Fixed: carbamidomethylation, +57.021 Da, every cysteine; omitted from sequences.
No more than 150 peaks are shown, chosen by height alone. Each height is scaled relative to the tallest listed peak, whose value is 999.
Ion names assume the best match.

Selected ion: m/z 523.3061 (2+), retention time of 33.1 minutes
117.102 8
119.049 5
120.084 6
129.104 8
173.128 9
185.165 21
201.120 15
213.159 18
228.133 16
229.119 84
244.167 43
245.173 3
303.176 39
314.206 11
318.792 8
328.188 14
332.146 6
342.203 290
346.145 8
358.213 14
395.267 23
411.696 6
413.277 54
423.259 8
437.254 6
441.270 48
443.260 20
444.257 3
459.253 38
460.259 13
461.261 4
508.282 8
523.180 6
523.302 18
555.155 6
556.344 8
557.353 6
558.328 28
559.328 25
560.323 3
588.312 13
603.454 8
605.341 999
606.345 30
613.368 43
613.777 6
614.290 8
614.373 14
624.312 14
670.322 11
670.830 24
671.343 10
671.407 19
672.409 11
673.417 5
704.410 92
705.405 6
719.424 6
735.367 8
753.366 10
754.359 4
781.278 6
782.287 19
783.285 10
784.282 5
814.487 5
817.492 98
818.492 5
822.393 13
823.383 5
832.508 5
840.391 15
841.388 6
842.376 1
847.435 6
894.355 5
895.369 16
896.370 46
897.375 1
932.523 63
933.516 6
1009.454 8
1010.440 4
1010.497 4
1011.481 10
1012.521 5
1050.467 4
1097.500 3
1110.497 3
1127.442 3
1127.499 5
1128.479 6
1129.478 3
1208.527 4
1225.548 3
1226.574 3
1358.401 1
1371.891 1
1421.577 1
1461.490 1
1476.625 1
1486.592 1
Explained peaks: 437.254 is y3 +YVR | 605.341 is y5 +PA | 303.176 is y5++ | 704.410 is y6 +V | 817.492 is y7 +L | 932.523 is y8 +D | 229.119 is b2 +ID | 342.203 is b3 +L | 441.270 is b4 +V | 588.312 is y5-NH3 | 423.259 is b4-H2O | 314.206 is a3 | 413.277 is a4 | 185.165 is int. LV-CO | 213.159 is int. LV | 328.188 is int. DLV | 606.345 is y5 M+1 | 818.492 is y7 M+1
Top candidate: IDLVPAYVR (prob. 0.99)
Calculated monoisotopic mass: 1044.5968 Da
Error: +0.8 ppm
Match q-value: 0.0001
Protein match: HEAT protein (CEY00_Acc33246, A0A2R6P4Q5)

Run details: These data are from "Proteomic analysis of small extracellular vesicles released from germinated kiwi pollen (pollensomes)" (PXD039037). The sample was obtained from Actinidia chinensis. Sample conditions: material: extracellular vesicles from pollen; treatment: germinated pollen; medium: germination medium (10% sucrose, boric acid, calcium nitrate). The proteins had been digested by trypsin. Instrument for these spectra: TripleTOF 6600.